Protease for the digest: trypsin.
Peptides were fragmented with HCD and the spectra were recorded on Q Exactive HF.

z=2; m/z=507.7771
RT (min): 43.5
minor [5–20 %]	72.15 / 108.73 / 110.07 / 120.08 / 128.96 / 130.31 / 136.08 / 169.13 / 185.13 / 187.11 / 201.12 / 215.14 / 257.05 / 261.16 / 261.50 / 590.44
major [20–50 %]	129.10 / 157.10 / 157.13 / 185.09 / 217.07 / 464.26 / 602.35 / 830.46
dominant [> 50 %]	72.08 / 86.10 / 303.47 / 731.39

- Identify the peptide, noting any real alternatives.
  SPVEDLLNK
Chance of being right: 0.99

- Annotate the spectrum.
  261.16,y2
602.35,y5
731.39,y6
830.46,y7
464.26,y8^2
185.09,b2
129.10,y1-H2O
157.10,a2
72.08,immonium V
86.10,immonium L/I

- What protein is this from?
  COP9 signalosome complex subunit 8 (CSN8, Q7KTH8), residues 93 to 101.

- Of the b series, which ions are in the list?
  b2.

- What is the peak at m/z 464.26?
  Peak at m/z 464.26, assigned y8^2: the last 8 residues (PVEDLLNK), charge 2+.

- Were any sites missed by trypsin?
  No missed sites.